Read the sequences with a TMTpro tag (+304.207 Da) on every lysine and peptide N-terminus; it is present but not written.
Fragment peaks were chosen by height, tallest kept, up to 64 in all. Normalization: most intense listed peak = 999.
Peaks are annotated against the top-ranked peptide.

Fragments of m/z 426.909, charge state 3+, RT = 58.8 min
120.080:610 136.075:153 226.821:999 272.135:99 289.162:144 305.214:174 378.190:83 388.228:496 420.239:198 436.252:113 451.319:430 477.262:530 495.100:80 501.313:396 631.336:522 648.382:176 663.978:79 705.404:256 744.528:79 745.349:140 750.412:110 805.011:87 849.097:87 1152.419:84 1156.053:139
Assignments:
289.162  y2+
388.228  y3+
501.313  y4+
648.382  y5+
705.404  y6+
420.239  b1+
477.262  b2+
631.336  b4+
272.135  y2-NH3+
120.080  F immonium
305.214  whole tag
Proposed peptides:
1) DGPGFLVNR: firm
Elemental formula: C51[13C]7H92N14[15N]2O16
Theoretical neutral mass: 1277.7053 Da
Explained intensity: 57%
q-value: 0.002
Protein: enoyl-CoA hydratase (Bd1836, Q6MM12)

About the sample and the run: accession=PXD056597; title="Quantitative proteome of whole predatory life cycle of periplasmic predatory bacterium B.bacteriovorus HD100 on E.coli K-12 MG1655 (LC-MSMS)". Species of origin: Bdellovibrio bacteriovorus HD100. Experimental condition: strain: HD100 and K-12 MG1655; material: cell pellet; genotype: wild type; medium: Ca/HEPES buffer. The digesting enzyme was trypsin. The instrument used was Orbitrap Fusion Lumos.